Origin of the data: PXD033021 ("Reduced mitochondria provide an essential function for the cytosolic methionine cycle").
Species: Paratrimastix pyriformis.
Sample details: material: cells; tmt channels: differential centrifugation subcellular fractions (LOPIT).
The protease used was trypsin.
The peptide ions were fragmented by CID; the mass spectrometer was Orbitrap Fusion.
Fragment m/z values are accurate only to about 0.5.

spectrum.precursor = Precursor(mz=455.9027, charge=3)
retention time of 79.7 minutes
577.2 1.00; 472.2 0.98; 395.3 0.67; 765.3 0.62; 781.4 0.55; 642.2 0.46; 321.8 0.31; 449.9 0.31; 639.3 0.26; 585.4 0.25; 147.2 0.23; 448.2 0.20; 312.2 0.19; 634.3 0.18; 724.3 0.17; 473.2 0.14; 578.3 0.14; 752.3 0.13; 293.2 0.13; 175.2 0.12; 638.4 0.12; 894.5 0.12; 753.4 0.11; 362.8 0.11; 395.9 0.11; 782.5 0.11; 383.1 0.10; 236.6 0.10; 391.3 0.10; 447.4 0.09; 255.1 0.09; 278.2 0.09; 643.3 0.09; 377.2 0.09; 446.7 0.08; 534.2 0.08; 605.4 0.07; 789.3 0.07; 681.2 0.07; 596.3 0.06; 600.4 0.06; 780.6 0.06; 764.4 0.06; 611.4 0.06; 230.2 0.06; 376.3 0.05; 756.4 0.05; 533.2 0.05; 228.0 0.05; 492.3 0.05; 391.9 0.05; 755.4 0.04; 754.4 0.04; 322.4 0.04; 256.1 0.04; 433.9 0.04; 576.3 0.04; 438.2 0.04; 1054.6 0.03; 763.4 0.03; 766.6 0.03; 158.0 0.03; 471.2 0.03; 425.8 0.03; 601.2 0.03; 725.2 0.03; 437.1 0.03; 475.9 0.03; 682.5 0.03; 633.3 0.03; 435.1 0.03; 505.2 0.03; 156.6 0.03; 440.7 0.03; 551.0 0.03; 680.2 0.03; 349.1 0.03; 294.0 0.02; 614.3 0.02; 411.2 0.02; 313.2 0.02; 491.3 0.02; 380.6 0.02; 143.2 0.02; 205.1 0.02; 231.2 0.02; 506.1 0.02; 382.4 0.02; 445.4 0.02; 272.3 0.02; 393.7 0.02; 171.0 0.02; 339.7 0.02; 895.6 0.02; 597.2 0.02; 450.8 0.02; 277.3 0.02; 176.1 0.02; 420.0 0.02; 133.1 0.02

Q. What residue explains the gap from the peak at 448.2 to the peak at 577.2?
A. The two peaks differ by 129.0; this matches glutamate (E), residue mass 129.0.

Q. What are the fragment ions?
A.
mz,ion
175.2,y1
312.2,y2
472.2,y3
236.6,y3(2+)
585.4,y4
293.2,y4(2+)
642.2,y5
321.8,y5(2+)
789.3,y6
395.3,y6(2+)
377.2,b1
448.2,b2
577.2,b3
724.3,b4
362.8,b4(2+)
781.4,b5
391.3,b5(2+)
894.5,b6
1054.6,b7
596.3,b8(2+)
349.1,a1
449.9,parent-H2O(3+)
473.2,y3+i
578.3,b3+i
643.3,y5+i
725.2,b4+i
782.5,b5+i
895.6,b6+i

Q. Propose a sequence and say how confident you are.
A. (tmt)-FAEFGIC(cam)HR
Estimated probability: 99%
Next best: none found